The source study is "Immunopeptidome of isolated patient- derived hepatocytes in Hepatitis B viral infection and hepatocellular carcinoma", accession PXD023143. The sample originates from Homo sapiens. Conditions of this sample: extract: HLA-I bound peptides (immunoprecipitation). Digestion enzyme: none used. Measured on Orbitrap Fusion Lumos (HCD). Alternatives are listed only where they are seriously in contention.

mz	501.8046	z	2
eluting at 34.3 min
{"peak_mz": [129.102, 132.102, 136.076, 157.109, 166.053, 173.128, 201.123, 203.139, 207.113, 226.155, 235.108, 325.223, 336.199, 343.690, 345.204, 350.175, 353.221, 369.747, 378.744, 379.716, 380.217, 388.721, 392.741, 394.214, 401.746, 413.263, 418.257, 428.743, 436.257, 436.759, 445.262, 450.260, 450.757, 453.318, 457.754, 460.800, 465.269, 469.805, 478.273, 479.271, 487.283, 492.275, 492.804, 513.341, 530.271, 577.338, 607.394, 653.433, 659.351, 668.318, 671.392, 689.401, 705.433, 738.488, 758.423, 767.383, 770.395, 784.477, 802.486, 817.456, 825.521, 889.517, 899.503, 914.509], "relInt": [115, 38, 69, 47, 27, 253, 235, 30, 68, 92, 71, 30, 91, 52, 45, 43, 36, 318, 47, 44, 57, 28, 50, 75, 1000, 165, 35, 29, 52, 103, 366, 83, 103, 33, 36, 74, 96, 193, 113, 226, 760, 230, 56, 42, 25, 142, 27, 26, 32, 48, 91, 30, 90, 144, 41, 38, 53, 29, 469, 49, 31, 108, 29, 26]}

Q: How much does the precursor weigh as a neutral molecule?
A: From (m/z − 1.00728) × 2 we get 1001.595 Da.

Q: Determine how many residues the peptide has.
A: A total of 9 residues.

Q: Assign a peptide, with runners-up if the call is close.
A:
* ISPKVKM(ox)AL | 0.99

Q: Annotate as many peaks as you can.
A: y7^2+ 401.746, y7 802.486, y8^2+ 445.262, y7-CH4SO^2+ 369.747, a2 173.128, b2 201.123, prec-CH4SO^2+ 469.805, y8-CH4SO^2+ 413.263, y7-CH4SO 738.488, y5 577.338, y4 478.273, y8 889.517, int(PK) 226.155, int(PKVKM(ox)A) 671.392, y6 705.433, prec-H2O^2+ 492.804, b8^2+ 436.257, y3 350.175, y5-CH4SO 513.341, y1 132.102, y6^2+ 353.221, int(PKVK) 453.318, y8-CH4SO 825.521, int(PKV) 325.223, y2 203.139, b6 653.433